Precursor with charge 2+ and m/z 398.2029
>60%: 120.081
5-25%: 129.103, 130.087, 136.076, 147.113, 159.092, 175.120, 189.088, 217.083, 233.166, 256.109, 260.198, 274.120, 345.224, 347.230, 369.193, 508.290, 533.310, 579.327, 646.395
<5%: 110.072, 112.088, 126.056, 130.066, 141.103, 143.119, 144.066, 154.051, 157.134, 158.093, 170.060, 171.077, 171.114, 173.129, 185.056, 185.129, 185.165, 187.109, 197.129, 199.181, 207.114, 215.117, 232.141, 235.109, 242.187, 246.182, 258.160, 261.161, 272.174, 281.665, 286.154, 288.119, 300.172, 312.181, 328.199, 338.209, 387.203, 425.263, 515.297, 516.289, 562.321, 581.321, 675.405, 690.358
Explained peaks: 175.120 (y1) | 232.141 (y2) | 345.224 (y3) | 508.290 (y4) | 579.327 (y5) | 217.083 (b2) | 288.119 (b3) | 158.093 (y1-NH3) | 215.117 (y2-NH3) | 328.199 (y3-NH3) | 690.358 (y6-H2O) | 189.088 (a2) | 112.088 (Imm-R-NH3) | 136.076 (Imm-Y)
Proposed sequence: SEAYLGR [near certain, 98%]
Formula: C34H54N10O12
Calculated mass: 794.3923 Da
Precursor mass error: -1.3 ppm
Matched intensity: 23%
Bond coverage: 5 of 6
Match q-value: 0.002
Observed mass: 794.391 Da
Specificity: one end was not made by the enzyme
Residues the ladder does not order: S1-E2

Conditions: Digestion protease: trypsin. The fragmentation method was HCD.